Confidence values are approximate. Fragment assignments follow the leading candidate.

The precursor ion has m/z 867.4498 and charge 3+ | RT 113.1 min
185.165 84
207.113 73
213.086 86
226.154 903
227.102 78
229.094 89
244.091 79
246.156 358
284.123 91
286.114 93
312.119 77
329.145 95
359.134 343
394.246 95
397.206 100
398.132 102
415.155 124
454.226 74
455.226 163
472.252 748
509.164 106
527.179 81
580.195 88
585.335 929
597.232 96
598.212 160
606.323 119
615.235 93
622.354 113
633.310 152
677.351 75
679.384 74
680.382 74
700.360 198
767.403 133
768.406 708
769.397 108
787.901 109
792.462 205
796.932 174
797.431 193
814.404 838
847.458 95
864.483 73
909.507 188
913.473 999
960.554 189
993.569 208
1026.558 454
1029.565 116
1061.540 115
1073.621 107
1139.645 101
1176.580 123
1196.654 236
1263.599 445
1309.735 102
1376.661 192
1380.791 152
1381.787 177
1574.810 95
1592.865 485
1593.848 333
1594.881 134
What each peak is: {"y8": 913.473, "y5": 585.335, "int. PK": 226.154, "y7": 814.404, "y4": 472.252, "y15": 1592.865, "y9": 1026.558, "y2": 246.156, "y11": 1196.654, "y19²⁺": 993.569, "y6": 700.360, "y15²⁺ isotope": 797.431, "y17²⁺": 909.507, "y13 isotope": 1381.787, "y15²⁺": 796.932, "y4-NH3": 455.226, "b7-NH3": 598.212, "y13": 1380.791, "b5": 415.155, "int. PAPKPN[Deamidated]": 606.323, "int. PKPN[Deamidated]AL": 622.354, "b17²⁺": 787.901, "b5-NH3": 398.132, "y12": 1309.735, "y10": 1139.645, "int. PN[Deamidated]AL": 397.206, "b7-H2O": 597.232, "int. PAPK": 394.246, "int. VND": 329.145, "b4": 286.114, "b7": 615.235, "int. PN[Deamidated]A": 284.123, "int. GGN": 229.094, "int. PN[Deamidated]": 213.086, "b6-NH3": 527.179, "int. NE": 244.091, "int. PE": 227.102, "int. PN[Deamidated]ALG": 454.226}
Putative peptide: GGGNEEAPAPKPN[Deamidated]ALGLIVNDIPEAR
Estimated probability: 95%
Modified residues: deamidation on N13
Formula: C112H182N32O39
Explained intensity: 69%
Protein: Probable periplasmic serine endoprotease DegP-like (mucD, Q1LKM7)
Protein positions: 398-423
Stretches of unproven order: G1-N4, E6-A7, P8-A9, P10-K11, P12-N13, P23-E24, A25-R26

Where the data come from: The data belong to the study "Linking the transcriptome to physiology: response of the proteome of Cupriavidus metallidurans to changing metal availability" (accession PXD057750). Sample species: Cupriavidus metallidurans CH34. Recorded for this sample: medium: Tris-buffered mineral salt medium with sodium gluconate. The protease used was trypsin. Acquired on Orbitrap Exploris 480 with HCD.